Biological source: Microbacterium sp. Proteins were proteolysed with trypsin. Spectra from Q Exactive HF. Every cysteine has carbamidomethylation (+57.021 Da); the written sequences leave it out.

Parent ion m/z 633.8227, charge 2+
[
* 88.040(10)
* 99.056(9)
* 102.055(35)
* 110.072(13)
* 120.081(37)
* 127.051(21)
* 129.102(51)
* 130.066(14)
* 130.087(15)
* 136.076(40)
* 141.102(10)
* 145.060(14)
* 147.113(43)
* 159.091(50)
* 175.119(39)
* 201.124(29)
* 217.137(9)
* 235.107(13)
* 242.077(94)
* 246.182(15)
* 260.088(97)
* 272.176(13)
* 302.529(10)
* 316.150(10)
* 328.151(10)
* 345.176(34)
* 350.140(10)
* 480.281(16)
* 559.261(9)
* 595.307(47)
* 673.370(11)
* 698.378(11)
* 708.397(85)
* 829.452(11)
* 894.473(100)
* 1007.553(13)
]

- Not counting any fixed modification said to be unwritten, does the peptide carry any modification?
  No modification to report.

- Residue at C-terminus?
  Lysine [K].

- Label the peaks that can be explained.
  y(1) +K: 147.113
y(2) +V: 246.182
y(4) +SF: 480.281
y(5) +D: 595.307
y(6) +L: 708.397
y(7) +W: 894.473
y(8) +L: 1007.553
b(2) +GS: 145.060
b(3) +D: 260.088
y(1)-H2O: 129.102
y(1)-NH3: 130.087
b(2)-H2O: 127.051
b(3)-H2O: 242.077
internal-SF: 235.107
internal-SDL: 316.150
imm(D): 88.040
imm(F): 120.081
imm(W): 159.091

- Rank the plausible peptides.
    GSDLWLDSFVK (prob. 0.99)

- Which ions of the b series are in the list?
  b2 and b3.

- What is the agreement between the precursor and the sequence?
  Calculated m/z: 633.8219; error: +1.3 ppm.

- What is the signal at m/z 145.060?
  Peak m/z 145.060 -> b(2): the first 2 residues (GS), charge 1+.